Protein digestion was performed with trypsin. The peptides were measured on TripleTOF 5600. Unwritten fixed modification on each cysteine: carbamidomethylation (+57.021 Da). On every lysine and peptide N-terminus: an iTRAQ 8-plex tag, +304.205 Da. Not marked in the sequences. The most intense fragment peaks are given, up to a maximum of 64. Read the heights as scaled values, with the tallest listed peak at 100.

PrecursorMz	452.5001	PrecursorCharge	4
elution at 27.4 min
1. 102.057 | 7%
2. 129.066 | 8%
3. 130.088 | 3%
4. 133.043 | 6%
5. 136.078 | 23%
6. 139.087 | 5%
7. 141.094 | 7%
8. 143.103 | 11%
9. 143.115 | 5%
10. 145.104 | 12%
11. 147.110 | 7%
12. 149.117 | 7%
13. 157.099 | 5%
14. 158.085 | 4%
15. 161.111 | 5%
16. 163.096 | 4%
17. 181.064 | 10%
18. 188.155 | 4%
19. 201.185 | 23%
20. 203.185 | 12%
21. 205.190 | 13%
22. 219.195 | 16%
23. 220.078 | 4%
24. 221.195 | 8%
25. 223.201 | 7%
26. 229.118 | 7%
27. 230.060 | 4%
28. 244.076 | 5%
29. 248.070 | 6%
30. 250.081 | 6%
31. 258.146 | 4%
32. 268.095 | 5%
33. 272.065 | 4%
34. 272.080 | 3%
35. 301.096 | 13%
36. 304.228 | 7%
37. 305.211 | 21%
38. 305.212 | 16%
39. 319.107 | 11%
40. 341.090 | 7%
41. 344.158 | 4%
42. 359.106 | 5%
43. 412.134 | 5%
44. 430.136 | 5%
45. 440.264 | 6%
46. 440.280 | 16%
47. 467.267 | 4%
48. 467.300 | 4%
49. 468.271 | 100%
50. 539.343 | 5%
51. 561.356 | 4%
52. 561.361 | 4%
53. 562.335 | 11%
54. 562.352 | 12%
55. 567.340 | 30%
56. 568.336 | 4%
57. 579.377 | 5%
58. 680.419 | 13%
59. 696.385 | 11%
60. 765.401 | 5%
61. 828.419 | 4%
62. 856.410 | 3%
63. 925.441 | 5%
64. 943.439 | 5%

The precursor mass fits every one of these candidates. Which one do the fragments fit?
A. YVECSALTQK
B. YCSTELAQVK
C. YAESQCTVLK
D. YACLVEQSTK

Choice A, YVECSALTQK.

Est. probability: 99%
Peak identities: y2+ = 579.377 | y3+ = 680.419 | b1+ = 468.271 | b2+ = 567.340 | b3+ = 696.385 | b4+ = 856.410 | b5+ = 943.439 | y2-H2O+ = 561.361 | y2-NH3+ = 562.352 | b5-H2O+ = 925.441 | a1+ = 440.280 | a2+ = 539.343 | a4+ = 828.419 | int(CSA-H2O) = 301.096 | int(CSA) = 319.107 | imm(C(cam)) = 133.043 | cleaved tag = 305.211